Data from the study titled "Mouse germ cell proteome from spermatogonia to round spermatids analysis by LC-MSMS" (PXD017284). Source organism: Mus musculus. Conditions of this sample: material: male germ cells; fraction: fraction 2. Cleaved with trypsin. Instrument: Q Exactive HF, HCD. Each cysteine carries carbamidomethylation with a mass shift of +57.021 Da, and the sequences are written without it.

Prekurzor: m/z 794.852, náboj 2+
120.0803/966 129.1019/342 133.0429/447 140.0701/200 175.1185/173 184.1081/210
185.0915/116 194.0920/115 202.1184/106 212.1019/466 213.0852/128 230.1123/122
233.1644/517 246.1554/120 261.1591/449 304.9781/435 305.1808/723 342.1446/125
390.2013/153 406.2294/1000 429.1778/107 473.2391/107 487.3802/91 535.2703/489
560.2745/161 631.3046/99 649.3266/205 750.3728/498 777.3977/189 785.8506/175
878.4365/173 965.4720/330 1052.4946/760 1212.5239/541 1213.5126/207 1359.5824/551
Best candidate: QTFCSSQTTSNTAR, firm, 99%
PTMs: only the fixed ones
Chemical formula: C62H101N21O26S
Cleavages seen: 9 of 13
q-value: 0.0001
Residues the ladder does not order: Q1-T2, T9-T12
Peak annotations:
mz,ion
175.1185,y1 +R
246.1554,y2 +A
649.3266,y6
750.3728,y7 +T
878.4365,y8 +Q
965.4720,y9 +S
1052.4946,y10 +S
1212.5239,y11 +C
1359.5824,y12 +F
230.1123,b2 +QT
212.1019,b2-H2O
213.0852,b2-NH3
202.1184,a2
785.8506,precursor-H2O²⁺
120.0803,F immonium
133.0429,C(cam) immonium